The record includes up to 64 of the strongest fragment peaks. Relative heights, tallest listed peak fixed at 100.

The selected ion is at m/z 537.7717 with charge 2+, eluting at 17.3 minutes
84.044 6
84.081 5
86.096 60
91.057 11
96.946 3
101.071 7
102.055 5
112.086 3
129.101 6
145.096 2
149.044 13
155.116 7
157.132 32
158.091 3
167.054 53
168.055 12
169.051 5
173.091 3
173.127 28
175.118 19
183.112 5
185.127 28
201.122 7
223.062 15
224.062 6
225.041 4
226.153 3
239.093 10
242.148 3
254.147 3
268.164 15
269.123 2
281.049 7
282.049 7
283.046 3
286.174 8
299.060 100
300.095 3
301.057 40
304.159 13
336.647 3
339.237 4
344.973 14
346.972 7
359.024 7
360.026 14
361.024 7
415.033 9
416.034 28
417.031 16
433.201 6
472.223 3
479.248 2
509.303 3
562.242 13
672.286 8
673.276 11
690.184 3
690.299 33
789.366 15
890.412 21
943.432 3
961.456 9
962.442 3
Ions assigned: 84.044: imm(E-H2O) | 86.096: imm(L/I) | 101.071: imm(Q) | 102.055: imm(E) | 112.086: imm(R-NH3) | 157.132: a2 | 158.091: y1-NH3 | 175.118: y1 | 185.127: b2 | 268.164: b3-H2O | 286.174: b3 | 304.159: y2 | 336.647: y5-H2O++ | 433.201: y3 | 472.223: y8-H2O++ | 562.242: y4 | 672.286: y5-H2O | 673.276: y5-NH3 | 690.299: y5 | 789.366: y6 | 890.412: y7 | 943.432: y8-H2O | 961.456: y8
Peptide: LATVQEEER (confidence 0.99)
Chemical formula: C44H75N13O18 | Theoretical neutral mass: 1073.5353 Da | Bonds covered: 8 of 8 | Taxon: Nitrospira moscoviensis | Observed mass: 1073.529 Da | Stretches of unproven order: none

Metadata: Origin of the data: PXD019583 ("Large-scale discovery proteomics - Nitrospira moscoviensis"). Organism: Nitrospira moscoviensis. Sample details: run type: fraction series; strain: M-1; genome: NZ_CP011801.1; material: cells; medium: NOB mineral salts medium with nitrite; setting: membrane bioreactor, steady state; extract: soluble protein fraction, high pH reversed-phase fractionated; fraction: high pH fraction 1. Cleavage enzyme: trypsin. Acquisition instrument: Q Exactive.